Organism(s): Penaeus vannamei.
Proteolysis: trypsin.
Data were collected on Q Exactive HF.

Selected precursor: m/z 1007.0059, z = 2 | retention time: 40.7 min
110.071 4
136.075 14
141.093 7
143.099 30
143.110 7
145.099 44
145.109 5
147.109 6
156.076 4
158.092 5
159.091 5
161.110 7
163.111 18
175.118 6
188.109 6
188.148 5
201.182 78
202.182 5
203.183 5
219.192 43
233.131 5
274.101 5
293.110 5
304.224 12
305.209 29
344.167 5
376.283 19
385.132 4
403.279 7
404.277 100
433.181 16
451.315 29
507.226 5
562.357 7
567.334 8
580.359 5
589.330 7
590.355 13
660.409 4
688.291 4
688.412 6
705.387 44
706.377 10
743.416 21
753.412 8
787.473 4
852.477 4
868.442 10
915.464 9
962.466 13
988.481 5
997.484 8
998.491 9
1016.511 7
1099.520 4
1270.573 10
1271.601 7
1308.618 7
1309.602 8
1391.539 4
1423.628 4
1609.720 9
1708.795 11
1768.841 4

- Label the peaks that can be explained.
  451.315 (y1 +K[iTRAQ8plex]), 580.359 (y2 +E), 743.416 (y3 +Y), 915.464 (y5 +GD), 1016.511 (y6 +T), 1308.618 (y8 +YE), 1423.628 (y9 +D), 1609.720 (y10 +W), 404.277 (b1 +[iTRAQ8plex]-V), 590.355 (b2 +W), 705.387 (b3 +D), 868.442 (b4 +Y), 997.484 (b5 +E), 1270.573 (b8 +TGD), 376.283 (a1), 562.357 (a2), 998.491 (precursor-NH3^2+), 274.101 (int TGD), 293.110 (int YE), 136.075 (Y immonium), 159.091 (W immonium), 305.209 (whole tag)

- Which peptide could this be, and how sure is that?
  [iTRAQ8plex]-VWDYETGDYEK[iTRAQ8plex]
Conf.: very strong
Alternatives: nothing close